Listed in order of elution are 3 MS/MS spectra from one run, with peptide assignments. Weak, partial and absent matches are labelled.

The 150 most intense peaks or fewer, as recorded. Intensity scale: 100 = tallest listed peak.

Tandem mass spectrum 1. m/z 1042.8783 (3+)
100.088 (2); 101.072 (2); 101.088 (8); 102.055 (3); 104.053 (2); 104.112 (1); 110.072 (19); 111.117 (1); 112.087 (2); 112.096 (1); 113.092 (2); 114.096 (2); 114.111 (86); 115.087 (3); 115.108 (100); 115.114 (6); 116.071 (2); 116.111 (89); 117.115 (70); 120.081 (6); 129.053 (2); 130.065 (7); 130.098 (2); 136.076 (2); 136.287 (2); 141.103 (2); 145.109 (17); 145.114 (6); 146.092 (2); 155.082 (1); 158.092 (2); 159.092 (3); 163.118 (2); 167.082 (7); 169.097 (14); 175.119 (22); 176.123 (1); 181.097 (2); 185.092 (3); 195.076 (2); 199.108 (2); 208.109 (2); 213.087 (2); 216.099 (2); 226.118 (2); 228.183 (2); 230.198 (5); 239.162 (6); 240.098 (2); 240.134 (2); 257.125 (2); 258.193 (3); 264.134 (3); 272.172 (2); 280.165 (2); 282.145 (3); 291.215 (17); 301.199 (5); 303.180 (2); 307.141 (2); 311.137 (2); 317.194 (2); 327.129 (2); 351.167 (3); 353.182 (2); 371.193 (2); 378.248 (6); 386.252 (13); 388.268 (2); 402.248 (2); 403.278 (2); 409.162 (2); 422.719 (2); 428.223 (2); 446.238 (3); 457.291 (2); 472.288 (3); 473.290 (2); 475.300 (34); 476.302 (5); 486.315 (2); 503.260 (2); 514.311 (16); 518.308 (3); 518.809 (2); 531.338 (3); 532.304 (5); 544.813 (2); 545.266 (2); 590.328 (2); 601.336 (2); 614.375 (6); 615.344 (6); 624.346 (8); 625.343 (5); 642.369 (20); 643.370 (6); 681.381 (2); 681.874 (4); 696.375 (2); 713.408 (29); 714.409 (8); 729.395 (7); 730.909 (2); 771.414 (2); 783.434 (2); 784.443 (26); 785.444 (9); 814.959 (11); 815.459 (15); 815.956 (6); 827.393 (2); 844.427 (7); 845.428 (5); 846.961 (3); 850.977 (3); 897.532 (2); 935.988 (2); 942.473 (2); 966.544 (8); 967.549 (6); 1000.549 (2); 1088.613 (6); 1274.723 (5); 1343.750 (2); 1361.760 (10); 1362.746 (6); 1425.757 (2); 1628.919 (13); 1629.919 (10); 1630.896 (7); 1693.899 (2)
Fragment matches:
immonium Q: 101.072
immonium E: 102.055
immonium M: 104.053
immonium R-NH3: 112.087
reporter: 114.111
reporter: 115.108
reporter: 115.114
reporter: 116.111
reporter: 117.115
tag ion: 145.109
y1-NH3: 158.092
y1: 175.119
y1 M+1: 176.123
a1: 230.198
APA internal: 240.134
b1: 258.193
PTTA internal: 371.193
b2: 386.252
y4-CH4SO: 472.288
a3: 486.315
b3: 514.311
a4: 614.375
b4: 642.369
b4 M+1: 643.370
b5-NH3: 696.375
b5: 713.408
b5 M+1: 714.409
y6-CH4SO: 729.395
b6: 784.443
b6 M+1: 785.444
y14-CH4SO++: 814.959
y14-CH4SO++ M+1: 815.459
y14-CH4SO++ M+2: 815.956
y14++: 846.961
b7: 897.532
b8-H3PO4: 966.544
b8-H3PO4 M+1: 967.549
y8-CH4SO: 1088.613
y10-CH4SO: 1274.723
y11-CH4SO: 1361.760
y11: 1425.757
y14-CH4SO: 1628.919
y14-CH4SO M+1: 1629.919
Interpretation: (+144.10)-LQQQAALS(+79.97)PTTAPAVSSVSK(+144.10)QETIM(+15.99)R (confidence 0.90)

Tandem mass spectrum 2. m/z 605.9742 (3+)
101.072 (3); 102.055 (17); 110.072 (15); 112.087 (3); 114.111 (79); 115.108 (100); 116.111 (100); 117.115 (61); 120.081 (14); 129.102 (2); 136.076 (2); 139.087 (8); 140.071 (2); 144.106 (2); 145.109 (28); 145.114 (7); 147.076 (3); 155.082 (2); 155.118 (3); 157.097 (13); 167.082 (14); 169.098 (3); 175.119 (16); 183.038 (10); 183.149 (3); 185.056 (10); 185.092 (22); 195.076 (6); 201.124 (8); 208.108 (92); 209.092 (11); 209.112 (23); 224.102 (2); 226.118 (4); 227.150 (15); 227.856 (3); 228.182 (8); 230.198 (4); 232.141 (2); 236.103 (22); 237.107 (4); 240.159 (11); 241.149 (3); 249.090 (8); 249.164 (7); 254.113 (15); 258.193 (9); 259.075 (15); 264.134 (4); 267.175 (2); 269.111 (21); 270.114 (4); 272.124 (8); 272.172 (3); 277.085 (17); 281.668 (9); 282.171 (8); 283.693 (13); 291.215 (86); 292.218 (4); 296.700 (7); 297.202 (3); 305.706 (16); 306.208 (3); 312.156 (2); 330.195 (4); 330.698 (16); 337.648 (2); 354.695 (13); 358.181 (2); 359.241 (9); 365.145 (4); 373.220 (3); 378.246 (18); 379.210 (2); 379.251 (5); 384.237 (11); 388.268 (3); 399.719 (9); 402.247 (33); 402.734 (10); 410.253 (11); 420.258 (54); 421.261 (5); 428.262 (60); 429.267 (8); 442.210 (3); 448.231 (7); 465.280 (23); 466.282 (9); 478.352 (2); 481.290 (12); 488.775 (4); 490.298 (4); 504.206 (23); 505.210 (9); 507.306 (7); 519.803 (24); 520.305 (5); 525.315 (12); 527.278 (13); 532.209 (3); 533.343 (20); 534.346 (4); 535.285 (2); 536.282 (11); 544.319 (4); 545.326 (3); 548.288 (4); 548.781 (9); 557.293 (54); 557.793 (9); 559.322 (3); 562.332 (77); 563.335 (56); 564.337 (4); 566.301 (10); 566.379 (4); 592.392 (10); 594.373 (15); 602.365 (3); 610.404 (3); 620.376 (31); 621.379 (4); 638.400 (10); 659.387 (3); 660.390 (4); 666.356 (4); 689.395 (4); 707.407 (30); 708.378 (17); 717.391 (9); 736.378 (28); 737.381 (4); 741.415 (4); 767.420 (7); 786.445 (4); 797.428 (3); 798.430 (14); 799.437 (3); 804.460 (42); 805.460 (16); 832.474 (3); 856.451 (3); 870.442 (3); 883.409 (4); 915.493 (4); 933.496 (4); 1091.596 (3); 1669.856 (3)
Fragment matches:
immonium E: 102.055
reporter: 114.111
reporter: 115.108
reporter: 116.111
reporter: 117.115
tag ion: 145.109
a1: 230.198
PSS-H2O internal: 254.113
b1: 258.193
y3++: 267.175
PSS internal: 272.124
y1: 291.215
y1 M+1: 292.218
PLM(+15.99) internal: 358.181
b2: 359.241
y2-H2O: 402.247
y6++: 402.734
y2: 420.258
y2 M+1: 421.261
b3-H3PO4: 428.262
b3-H3PO4 M+1: 429.267
b4-H3PO4: 525.315
y3: 533.343
y3 M+1: 534.346
y4-H2O: 602.365
y4: 620.376
y4 M+1: 621.379
b5-H3PO4: 638.400
y5-H2O: 689.395
y5: 707.407
a5: 708.378
b5: 736.378
b5 M+1: 737.381
y6-H2O: 786.445
y6: 804.460
y6 M+1: 805.460
b6: 883.409
y7-H2O: 915.493
y7: 933.496
Interpretation: (+144.10)-ITS(+79.97)PLM(+15.99)EPSSIEK(+144.10) (confidence 0.99)

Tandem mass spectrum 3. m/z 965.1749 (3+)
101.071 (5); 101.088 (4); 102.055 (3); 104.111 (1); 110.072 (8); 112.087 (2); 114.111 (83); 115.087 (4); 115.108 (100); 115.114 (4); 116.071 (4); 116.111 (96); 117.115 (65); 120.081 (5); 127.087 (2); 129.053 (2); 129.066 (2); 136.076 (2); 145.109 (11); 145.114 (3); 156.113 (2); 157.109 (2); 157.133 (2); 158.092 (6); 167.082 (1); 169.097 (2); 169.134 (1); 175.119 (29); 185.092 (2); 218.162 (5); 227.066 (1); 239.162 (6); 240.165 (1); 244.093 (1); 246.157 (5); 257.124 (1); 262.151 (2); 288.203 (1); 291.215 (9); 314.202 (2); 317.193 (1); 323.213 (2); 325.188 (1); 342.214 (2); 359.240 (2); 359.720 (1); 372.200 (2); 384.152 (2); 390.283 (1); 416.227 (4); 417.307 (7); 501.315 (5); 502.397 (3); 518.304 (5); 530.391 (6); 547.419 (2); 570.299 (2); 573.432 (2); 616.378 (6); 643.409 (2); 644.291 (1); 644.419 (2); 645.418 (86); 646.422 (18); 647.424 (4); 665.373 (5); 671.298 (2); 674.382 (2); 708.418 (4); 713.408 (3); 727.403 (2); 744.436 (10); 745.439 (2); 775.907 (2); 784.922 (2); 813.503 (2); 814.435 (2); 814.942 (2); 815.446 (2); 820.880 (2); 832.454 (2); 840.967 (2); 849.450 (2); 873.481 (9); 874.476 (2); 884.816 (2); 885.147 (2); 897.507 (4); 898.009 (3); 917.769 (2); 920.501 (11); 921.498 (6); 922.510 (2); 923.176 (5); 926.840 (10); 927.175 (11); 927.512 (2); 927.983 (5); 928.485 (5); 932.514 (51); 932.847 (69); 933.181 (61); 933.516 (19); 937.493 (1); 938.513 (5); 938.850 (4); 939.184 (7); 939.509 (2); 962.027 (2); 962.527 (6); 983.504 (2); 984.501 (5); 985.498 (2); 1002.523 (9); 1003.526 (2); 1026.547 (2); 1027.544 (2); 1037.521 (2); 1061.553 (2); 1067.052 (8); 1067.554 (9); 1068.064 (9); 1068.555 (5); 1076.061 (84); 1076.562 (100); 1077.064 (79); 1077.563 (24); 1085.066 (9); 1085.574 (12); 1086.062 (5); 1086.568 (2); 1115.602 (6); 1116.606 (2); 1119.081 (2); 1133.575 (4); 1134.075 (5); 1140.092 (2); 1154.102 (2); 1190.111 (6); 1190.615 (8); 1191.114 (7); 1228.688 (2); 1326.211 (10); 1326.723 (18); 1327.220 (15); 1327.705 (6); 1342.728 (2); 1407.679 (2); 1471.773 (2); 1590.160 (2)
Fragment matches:
immonium Q: 101.071
immonium E: 102.055
immonium R-NH3: 112.087
reporter: 114.111
reporter: 115.108
reporter: 115.114
reporter: 116.111
reporter: 117.115
tag ion: 145.109
y1-H2O: 157.109
y1-NH3: 158.092
PA internal: 169.097
y1: 175.119
EN internal: 244.093
y2: 288.203
b3++: 323.213
y3-NH3: 342.214
y3: 359.240
b1: 417.307
a2: 502.397
b2: 530.391
y6: 616.378
b3: 645.418
b3 M+1: 646.422
b3 M+2: 647.424
y7-NH3: 727.403
y7: 744.436
y7 M+1: 745.439
b5: 813.503
y14++: 814.435
y14++ M+1: 814.942
y14++ M+2: 815.446
b13-H3PO4++: 840.967
y15-NH3++: 849.450
y8: 873.481
b14-H3PO4++: 897.507
b14-H3PO4++ M+1: 898.009
y17-H3PO4++: 927.983
y17-H3PO4++ M+1: 928.485
precursor-H3PO4+++: 932.514
precursor-H3PO4+++ M+1: 932.847
precursor-H3PO4+++ M+2: 933.181
precursor-H3PO4+++ M+3: 933.516
b14-H2O++: 937.493
b15-H3PO4++: 962.027
y9-H2O: 984.501
y9-H2O M+1: 985.498
y9: 1002.523
y9 M+1: 1003.526
b16-H3PO4++: 1026.547
y20-H3PO4++: 1076.061
y20-H3PO4++ M+1: 1076.562
y20-H3PO4++ M+2: 1077.064
y20-H3PO4++ M+3: 1077.563
y10: 1115.602
y10 M+1: 1116.606
y21-H3PO4++: 1133.575
y21-H3PO4++ M+1: 1134.075
y22-H3PO4++: 1190.111
y22-H3PO4++ M+1: 1190.615
y22-H3PO4++ M+2: 1191.114
y11: 1228.688
y12: 1342.728
y13: 1471.773
Interpretation: (+144.10)-K(+144.10)LDPAQS(+79.97)ASRENLLEEQGSIALR (confidence 0.50); else (+144.10)-K(+144.10)LDPAQSAS(+79.97)RENLLEEQGSIALR (confidence 0.45)
Same sequence; the site is what is uncertain.

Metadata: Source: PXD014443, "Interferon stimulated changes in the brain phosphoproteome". Organism(s): Mus musculus. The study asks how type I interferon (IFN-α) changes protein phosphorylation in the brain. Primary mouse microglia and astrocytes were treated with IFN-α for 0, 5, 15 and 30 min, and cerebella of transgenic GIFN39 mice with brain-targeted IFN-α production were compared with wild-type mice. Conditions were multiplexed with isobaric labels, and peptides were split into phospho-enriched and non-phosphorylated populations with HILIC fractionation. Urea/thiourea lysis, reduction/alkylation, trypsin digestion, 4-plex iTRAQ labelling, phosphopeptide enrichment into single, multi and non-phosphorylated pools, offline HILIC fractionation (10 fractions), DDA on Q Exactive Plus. The enzyme used for digestion was trypsin.